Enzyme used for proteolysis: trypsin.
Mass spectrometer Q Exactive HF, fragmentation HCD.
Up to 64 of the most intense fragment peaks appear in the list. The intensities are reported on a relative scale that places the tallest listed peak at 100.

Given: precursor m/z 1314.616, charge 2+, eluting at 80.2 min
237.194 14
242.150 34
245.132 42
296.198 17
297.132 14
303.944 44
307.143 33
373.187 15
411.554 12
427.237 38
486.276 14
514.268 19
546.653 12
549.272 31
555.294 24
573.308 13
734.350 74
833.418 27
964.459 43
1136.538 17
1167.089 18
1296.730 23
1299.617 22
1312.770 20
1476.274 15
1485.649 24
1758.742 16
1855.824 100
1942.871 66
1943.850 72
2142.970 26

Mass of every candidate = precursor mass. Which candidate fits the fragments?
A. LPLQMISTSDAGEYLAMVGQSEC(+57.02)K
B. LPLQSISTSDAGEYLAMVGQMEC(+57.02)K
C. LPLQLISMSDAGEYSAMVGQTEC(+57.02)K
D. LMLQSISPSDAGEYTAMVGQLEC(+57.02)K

Answer: D

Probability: 99%
Interpreted peaks:
ion	m/z
y2 +C(+57.02)K	307.143
y4 +LE	549.272
y6 +GQ	734.350
y7 +V	833.418
y8 +M	964.459
y10 +TA	1136.538
y11 +Y	1299.617
y13 +GE	1485.649
y16 +SDA	1758.742
y17 +P	1855.824
y18 +S	1942.871
y20 +SI	2142.970
b2 +LM	245.132
b4 +LQ	486.276
b5 +S	573.308
b5-H2O	555.294
int. LQ	242.150